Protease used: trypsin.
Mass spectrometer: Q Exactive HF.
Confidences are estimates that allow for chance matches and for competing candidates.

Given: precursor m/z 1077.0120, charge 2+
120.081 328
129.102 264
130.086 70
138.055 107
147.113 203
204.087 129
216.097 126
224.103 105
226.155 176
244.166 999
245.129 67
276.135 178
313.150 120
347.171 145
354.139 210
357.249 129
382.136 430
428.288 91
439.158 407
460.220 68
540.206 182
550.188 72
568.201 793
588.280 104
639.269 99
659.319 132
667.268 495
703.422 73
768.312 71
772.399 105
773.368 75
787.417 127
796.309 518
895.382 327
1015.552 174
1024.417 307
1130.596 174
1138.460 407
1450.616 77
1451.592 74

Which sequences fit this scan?
(+42.01)-SDHGEVEVENPSGAFQALPK, 99%

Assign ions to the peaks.
147.113  y1+ +K
244.166  y2+ +P
357.249  y3+ +L
428.288  y4+ +A
703.422  y6+ +FQ
1015.552  y10+
382.136  b3+ +(+42.01)-SDH
439.158  b4+ +G
568.201  b5+ +E
667.268  b6+ +V
796.309  b7+ +E
895.382  b8+ +V
1024.417  b9+ +E
1138.460  b10+ +N
1450.616  b14+
129.102  y1-H2O+
130.086  y1-NH3+
226.155  y2-H2O+
550.188  b5-H2O+
354.139  a3+
540.206  a5+
639.269  a6+
768.312  a7+
216.097  int(SGA)
276.135  int(FQ)
313.150  int(PSGA)
347.171  int(AFQ)
460.220  int(PSGAF)
588.280  int(PSGAFQ)
120.081  imm. F

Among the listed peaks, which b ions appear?
b3, b4, b5, b6, b7, b8, b9, b10 and b14.

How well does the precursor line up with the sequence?
Theory gives m/z 1077.0109; the error is then +1.0 ppm.